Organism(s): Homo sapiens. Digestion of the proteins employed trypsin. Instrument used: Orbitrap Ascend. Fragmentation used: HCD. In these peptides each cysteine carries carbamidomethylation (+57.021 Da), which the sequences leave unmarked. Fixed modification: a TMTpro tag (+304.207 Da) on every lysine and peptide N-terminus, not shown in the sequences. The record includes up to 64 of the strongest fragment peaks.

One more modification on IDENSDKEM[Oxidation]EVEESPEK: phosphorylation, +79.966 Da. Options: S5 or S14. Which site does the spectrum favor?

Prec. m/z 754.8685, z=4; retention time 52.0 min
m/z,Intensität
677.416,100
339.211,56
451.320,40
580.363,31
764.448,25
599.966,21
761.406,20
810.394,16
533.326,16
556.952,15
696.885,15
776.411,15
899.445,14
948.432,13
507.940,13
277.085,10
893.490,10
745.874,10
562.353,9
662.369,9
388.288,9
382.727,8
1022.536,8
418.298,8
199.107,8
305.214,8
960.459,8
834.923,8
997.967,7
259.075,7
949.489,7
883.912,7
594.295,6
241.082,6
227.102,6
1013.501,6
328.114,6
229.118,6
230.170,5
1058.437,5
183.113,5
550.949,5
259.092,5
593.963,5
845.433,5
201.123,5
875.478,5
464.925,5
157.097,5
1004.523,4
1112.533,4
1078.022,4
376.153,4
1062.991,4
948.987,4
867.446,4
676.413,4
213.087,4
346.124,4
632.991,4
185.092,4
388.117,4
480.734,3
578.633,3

When tested against y_4 at 764.448, b_8++ at 810.394 and b_10++ at 948.432, the placement at S5 holds and the placement at S14 does not. The site of modification is S5; the peptide is IDENS[Phospho]DKEM[Oxidation]EVEESPEK.

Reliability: 0.99
Peak assignments: 157.097 int SP-CO, 185.092 int SP, 199.107 int PE-CO, 201.123 int EV-CO, 227.102 int PE, 229.118 int EV, 241.082 int EE-H2O, 259.075 int EM[Oxidation]-H2O, 259.092 int EE, 277.085 int EM[Oxidation], 305.214 tag ion, 328.114 int EES-H2O, 339.211 y_3++, 346.124 int EES, 376.153 int M[Oxidation]EV, 382.727 y_4++, 418.298 b_1, 451.320 y_1, 533.326 b_2, 562.353 y_2-H2O, 580.363 y_2, 662.369 b_3, 677.416 y_3, 696.885 b_7-H3PO4++, 745.874 b_7++, 761.406 b_8-H3PO4++, 764.448 y_4, 776.411 b_4, 810.394 b_8++, 834.923 b_9-H3PO4++, 845.433 b_5-H3PO4, 875.478 y_5-H2O, 883.912 b_9++, 893.490 y_5, 899.445 b_10-H3PO4++, 948.432 b_10++, 948.987 b_11-H3PO4++, 949.489 b_11-H3PO4++ iso1, 960.459 b_6-H3PO4, 997.967 b_11++, 1004.523 y_6-H2O, 1013.501 b_12-H3PO4++, 1022.536 y_6, 1058.437 b_6, 1078.022 b_13-H3PO4++